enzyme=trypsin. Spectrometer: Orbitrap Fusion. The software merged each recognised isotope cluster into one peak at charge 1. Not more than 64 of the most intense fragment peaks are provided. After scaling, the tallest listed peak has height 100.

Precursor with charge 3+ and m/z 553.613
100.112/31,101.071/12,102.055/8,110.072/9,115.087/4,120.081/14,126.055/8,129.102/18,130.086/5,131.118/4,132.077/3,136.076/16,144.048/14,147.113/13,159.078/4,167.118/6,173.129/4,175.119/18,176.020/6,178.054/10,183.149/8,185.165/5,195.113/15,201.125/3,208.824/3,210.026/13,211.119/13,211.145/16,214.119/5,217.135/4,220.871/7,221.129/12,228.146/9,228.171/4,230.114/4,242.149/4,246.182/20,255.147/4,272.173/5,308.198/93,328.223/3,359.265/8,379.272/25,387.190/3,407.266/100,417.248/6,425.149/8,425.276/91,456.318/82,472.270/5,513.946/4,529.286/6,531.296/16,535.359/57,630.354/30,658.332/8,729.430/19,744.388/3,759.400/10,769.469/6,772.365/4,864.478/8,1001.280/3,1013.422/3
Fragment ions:
y1 +R: 175.119
y3 +LE: 417.248
y4 +N: 531.296
y5 +V: 630.354
y6 +E: 759.400
b2 +AR: 228.146
b4 +PF: 472.270
b5 +G: 529.286
b6 +E: 658.332
b7 +N: 772.365
b2-NH3: 211.119
Imm-Q: 101.071
Imm-E: 102.055
Imm-F: 120.081
Best hit: ARPFGENQEVNLER
Confidence: 0.90
Other possibilities: n/a
Mods: none | Theoretical neutral mass: 1657.8172 Da | Explained intensity: 16% | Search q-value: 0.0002 | Precursor neutral mass: 1657.817 Da | Residues whose order the peaks leave open: A1-R2, P3-F4, L12-E13